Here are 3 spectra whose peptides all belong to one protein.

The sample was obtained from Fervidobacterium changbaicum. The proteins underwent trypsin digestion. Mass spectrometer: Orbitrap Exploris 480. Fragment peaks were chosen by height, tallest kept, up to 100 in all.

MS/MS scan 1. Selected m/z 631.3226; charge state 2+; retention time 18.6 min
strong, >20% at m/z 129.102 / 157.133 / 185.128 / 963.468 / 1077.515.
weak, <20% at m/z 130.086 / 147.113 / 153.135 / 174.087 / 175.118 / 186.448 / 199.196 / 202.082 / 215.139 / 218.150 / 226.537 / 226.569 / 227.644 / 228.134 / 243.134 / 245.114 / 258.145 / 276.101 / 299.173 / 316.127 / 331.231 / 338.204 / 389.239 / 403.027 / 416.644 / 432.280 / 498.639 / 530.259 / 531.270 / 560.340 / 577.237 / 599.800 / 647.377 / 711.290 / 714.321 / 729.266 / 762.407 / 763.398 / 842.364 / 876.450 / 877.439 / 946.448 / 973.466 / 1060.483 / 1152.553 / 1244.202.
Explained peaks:
y1 +K 147.113
y2 +A 218.150
y3 +I 331.231
y4 +T 432.280
y5 +Q 560.340
y6 +S 647.377
y7 +D 762.407
y8 +N 876.450
y9 +S 963.468
y10 +N 1077.515
b2 +AI 185.128
b3 +N 299.173
y1-H2O 129.102
y1-NH3 130.086
y9-NH3 946.448
y10-NH3 1060.483
y10-H2O++ 530.259
a2 157.133
internal-NS-CO 174.087
internal-NS 202.082
internal-TI 215.139
internal-IN 228.134
internal-NSN 316.127
Proposed peptide: AINSNDSQTIAK
Certainty: confident, 99%

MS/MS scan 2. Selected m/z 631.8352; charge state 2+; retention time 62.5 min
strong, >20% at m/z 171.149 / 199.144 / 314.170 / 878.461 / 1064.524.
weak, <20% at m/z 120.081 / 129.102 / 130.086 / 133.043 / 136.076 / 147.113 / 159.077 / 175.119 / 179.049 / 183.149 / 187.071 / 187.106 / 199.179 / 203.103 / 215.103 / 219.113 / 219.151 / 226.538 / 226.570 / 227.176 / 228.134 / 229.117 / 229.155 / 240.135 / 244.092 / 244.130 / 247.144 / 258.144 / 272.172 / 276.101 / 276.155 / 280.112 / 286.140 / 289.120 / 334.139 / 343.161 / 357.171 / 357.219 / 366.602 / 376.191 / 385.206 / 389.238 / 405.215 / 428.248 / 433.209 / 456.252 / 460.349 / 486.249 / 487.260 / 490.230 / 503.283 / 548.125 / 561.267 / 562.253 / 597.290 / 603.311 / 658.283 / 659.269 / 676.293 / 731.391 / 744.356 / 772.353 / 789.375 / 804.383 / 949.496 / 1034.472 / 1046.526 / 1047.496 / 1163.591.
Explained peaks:
y1 +K 147.113
y2 +E 276.155
y3 +I 389.238
y4 +N 503.283
y6 +VE 731.391
y7 +F 878.461
y8 +A 949.496
y9 +D 1064.524
y10 +V 1163.591
b2 +VV 199.144
b3 +D 314.170
b4 +A 385.206
y1-H2O 129.102
y1-NH3 130.086
y2-H2O 258.144
y4-NH3 486.249
y9-NH3 1047.496
a2 171.149
internal-DA-CO 159.077
internal-DA 187.071
internal-VD-CO 187.106
internal-VD 215.103
internal-AF 219.113
internal-FV-CO 219.151
internal-NI 228.134
internal-VE 229.117
internal-EN 244.092
internal-FV 247.144
internal-VDA 286.140
internal-DAF 334.139
internal-VEN 343.161
internal-VDAF 433.209
internal-FVEN 490.230
imm F 120.081
Proposed peptide: VVDAFVENIEK
Certainty: confident, 99%

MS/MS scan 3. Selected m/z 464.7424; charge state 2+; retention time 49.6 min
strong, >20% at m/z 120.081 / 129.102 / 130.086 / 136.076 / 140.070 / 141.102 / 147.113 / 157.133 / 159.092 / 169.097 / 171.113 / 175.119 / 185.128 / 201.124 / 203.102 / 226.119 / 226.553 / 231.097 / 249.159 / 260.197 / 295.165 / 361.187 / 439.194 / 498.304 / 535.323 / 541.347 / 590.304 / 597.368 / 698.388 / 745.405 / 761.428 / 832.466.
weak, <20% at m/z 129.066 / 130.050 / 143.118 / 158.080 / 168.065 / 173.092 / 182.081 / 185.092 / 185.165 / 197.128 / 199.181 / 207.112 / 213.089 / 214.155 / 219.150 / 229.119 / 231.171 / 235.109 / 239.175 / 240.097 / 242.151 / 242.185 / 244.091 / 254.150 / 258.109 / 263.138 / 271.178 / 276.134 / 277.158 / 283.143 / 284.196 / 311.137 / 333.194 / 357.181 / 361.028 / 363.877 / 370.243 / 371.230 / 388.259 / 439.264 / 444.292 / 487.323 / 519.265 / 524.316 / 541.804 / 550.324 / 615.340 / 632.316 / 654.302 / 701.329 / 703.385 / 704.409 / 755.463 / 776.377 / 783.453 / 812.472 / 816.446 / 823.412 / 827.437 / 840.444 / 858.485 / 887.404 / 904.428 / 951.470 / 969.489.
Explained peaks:
y1 +K 147.113
y2 +I 260.197
y3 +Q 388.259
y4 +F 535.323
y5 +Y 698.388
y6 +E 827.437
b2 +TE 231.097
y1-H2O 129.102
y1-NH3 130.086
y2-H2O 242.185
y3-H2O 370.243
y3-NH3 371.230
b2-H2O 213.089
a2 203.102
internal-YFQ 439.194
imm F 120.081
imm Y 136.076
Proposed peptide: TEYFQIK
Certainty: confident, 99%

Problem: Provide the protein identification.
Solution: HD domain-containing protein (CBS1_06415, A0ABX5QST2).

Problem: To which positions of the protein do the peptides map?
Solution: TEYFQIK (45-51), AINSNDSQTIAK (87-98), VVDAFVENIEK (539-549).

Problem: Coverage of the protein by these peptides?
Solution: 30 of 575 residues covered (5%).